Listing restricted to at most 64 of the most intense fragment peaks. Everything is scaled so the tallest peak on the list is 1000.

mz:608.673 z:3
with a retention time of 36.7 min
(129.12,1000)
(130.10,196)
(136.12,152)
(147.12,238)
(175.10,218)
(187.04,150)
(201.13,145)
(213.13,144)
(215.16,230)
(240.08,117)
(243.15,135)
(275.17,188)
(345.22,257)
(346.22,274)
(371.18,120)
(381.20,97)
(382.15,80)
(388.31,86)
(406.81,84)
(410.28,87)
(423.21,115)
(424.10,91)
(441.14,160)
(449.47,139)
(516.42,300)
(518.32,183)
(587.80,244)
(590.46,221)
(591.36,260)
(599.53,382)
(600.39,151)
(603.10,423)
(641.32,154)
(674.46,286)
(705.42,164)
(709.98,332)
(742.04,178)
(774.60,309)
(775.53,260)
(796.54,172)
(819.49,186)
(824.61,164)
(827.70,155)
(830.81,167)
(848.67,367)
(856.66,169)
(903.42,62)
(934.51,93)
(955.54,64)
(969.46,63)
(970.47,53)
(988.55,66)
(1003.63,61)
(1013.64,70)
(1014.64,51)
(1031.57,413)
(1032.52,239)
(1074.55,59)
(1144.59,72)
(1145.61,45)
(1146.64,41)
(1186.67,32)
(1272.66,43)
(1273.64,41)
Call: KFFEKLPDGTWSLKK
Confidence: high, 99%
Formula: C88H134N20O22 | Monoisotopic mass: 1822.9982 Da | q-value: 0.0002 | Protein match: Dual specificity tyrosine-phosphorylation-regulated kinase 1A (Dyrk1a, Q61214) | Position in protein: 393-407 | Organism: Mus musculus | Measured neutral mass: 1822.997 Da | Order not fixed by the main ion series: G9-S12
Annotated peaks: 129.12: y1-H2O, 603.10: prec-H2O^3+, 1031.57: y9, 848.67: y14^2+, 709.98: b12-H2O^2+, 774.60: y13^2+, 516.42: y9^2+, 1032.52: y9 13C, 147.12: y1, 275.17: y2, 819.49: y7, 371.18: y3-NH3, 423.21: b3, 934.51: y8, 410.28: y7^2+, 388.31: y3, 1144.59: y10, 1013.64: y9-H2O, 988.55: b8-NH3, 1014.64: y9-H2O 13C, 1272.66: y11, 1273.64: y11 13C

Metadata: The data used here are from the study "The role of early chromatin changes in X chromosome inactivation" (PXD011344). Organism: Mus musculus. The sample: strain: TX1072 female embryonic stem cell line or derived clone; material: embryonic stem cell nuclear extract; extract: anti-FLAG immunoprecipitation, on-bead digest. Digested with trypsin. Data were collected with HCD fragmentation on Orbitrap Fusion. The fragment scans are low resolution (about ±0.5 m/z).